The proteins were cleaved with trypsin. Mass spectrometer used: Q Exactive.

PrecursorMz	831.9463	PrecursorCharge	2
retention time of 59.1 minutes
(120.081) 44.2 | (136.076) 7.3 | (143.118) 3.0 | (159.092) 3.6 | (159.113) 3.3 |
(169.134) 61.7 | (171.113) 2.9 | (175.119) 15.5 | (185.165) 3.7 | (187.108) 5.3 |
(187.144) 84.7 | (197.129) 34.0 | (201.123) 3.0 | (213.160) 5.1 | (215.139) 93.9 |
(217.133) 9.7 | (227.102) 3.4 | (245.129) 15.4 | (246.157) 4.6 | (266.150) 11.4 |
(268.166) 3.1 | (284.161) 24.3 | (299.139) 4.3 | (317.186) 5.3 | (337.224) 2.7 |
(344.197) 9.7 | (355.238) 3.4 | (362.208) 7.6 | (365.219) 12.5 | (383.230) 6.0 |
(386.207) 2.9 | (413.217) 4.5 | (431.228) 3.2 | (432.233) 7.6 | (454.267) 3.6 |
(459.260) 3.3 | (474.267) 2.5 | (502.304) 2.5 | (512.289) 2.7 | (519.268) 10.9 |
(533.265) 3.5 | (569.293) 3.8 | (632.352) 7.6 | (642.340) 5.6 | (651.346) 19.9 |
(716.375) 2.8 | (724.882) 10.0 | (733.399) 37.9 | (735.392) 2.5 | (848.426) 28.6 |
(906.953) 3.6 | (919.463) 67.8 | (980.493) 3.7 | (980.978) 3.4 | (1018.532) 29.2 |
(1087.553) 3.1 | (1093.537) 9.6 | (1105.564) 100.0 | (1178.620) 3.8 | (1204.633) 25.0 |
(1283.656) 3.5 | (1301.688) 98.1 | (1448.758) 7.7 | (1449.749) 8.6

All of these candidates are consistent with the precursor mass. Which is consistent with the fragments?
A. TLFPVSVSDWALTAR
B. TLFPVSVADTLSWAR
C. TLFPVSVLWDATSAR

The answer is TLFPVSVADTLSWAR, option B. Looking at matched b and y ions, we get 13 for A, 18 for B and 13 for C.

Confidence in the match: high, 99%
Peak labels:
175.119	y1
246.157	y2
432.233	y3
519.268	y4
632.352	y5
733.399	y6
848.426	y7
919.463	y8
1018.532	y9
1105.564	y10
1204.633	y11
1301.688	y12
651.346	y12++
1448.758	y13
724.882	y13++
215.139	b2
362.208	b3
459.260	b4
716.375	y6-NH3
1087.553	y10-H2O
642.340	y12-H2O++
197.129	b2-H2O
344.197	b3-H2O
187.144	a2
143.118	VA-CO internal
159.113	VS-CO internal
171.113	VA internal
187.108	VS internal
201.123	LS internal
217.133	FP-CO internal
245.129	FP internal
266.150	PVS-H2O internal
284.161	PVS internal
383.230	PVSV internal
431.228	FPVS internal
454.267	PVSVA internal
569.293	PVSVAD internal
120.081	imm(F)
159.092	imm(W)
1449.749	y13 M+1